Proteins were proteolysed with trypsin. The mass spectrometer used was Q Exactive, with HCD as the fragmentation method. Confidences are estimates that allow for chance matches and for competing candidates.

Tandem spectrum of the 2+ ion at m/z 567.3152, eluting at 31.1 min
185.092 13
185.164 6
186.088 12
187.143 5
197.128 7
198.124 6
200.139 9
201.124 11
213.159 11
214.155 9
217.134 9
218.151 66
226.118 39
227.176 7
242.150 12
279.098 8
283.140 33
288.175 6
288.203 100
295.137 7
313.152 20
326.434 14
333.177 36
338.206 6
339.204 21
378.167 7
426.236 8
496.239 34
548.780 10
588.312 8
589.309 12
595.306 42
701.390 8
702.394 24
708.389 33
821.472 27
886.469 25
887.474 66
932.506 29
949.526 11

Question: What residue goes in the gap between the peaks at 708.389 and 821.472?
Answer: The match is leucine or isoleucine (L/I): gap 113.083, residue mass 113.084.

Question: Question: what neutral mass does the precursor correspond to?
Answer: 1132.616 Da, which is the difference m/z − 1.00728 multiplied by 2.

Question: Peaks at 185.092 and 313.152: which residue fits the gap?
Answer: Measured gap 128.060 versus residue mass 128.059: a match to glutamine (Q).

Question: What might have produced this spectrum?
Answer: {"SPQLLVYDAK": 0.99}

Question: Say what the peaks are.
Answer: b(2)+ at 185.092, internal-LV-CO at 185.164, internal-PQ-CO at 198.124, y(2)-H2O+ at 200.139, y(2)-NH3+ at 201.124, internal-LV at 213.159, internal-QL-CO at 214.155, y(2)+ at 218.151, internal-PQ at 226.118, internal-LL at 227.176, internal-QL at 242.150, internal-YD at 279.098, b(3)-H2O+ at 295.137, b(3)+ at 313.152, y(3)+ at 333.177, internal-PQL at 339.204, internal-VYD at 378.167, b(4)+ at 426.236, y(4)+ at 496.239, y(5)+ at 595.306, y(6)+ at 708.389, y(7)+ at 821.472, y(8)-NH3+ at 932.506, y(8)+ at 949.526

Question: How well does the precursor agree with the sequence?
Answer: From the calculated m/z, 567.3137, an error of +2.7 ppm follows.

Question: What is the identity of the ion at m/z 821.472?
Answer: Ion: y(7)+. m/z: 821.472. Corresponds to the last 7 residues (LLVYDAK), charge 1+.

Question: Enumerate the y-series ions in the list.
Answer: y2, y3, y4, y5, y6, y7 and y8.